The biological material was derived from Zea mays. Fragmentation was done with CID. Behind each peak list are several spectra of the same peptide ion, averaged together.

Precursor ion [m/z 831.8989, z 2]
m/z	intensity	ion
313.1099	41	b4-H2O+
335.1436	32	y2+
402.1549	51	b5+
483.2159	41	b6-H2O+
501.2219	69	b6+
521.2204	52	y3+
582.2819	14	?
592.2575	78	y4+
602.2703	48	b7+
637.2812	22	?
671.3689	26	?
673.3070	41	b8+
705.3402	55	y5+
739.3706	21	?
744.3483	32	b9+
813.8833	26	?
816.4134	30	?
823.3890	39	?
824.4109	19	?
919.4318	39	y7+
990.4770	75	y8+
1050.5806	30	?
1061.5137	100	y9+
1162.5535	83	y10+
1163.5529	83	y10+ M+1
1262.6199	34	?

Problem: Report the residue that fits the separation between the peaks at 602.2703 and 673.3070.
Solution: Delta = 71.0367; match: alanine (A) (residue mass 71.0371).

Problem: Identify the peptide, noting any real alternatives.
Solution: EGSGAVTAADVIAWC(+57.02)R
Confidence in the match: confident

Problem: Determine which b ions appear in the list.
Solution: b5, b6, b7, b8 and b9.

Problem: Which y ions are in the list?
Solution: y2, y3, y4, y5, y7, y8, y9 and y10.

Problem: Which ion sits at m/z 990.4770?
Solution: Peak at m/z 990.4770, assigned y8+: the last 8 residues (ADVIAWCR), charge 1+.

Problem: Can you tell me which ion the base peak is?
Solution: Identity of m/z 1061.5137: y9+ - the last 9 residues (AADVIAWCR), charge 1+.